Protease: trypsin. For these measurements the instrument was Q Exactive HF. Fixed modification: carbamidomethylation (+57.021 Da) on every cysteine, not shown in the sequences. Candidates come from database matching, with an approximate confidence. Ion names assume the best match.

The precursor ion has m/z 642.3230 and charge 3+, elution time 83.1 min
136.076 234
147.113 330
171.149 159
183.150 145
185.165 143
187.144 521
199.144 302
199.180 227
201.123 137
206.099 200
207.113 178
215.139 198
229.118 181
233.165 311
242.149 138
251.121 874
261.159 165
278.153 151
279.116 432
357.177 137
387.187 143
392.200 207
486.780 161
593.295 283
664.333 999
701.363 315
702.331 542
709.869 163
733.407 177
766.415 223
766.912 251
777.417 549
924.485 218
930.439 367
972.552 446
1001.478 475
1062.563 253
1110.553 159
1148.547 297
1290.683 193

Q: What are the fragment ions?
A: 147.113 -> y1 | 278.153 -> y2 | 387.187 -> b3 | 593.295 -> y5 | 664.333 -> y6 | 702.331 -> b6 | 777.417 -> y7 | 924.485 -> y8 | 930.439 -> b8 | 1001.478 -> b9 | 1110.553 -> y10 | 1148.547 -> b10

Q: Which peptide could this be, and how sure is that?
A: KEESDLLDAFIATDVMK
Assignment confidence: 99%
Likely interfering peptide: MFLLQDIDTIKTDLEK [z=3] - 279.116 -> b2 | 392.200 -> b3 | 733.407 -> y6 | 1062.563 -> y9 | 1290.683 -> y11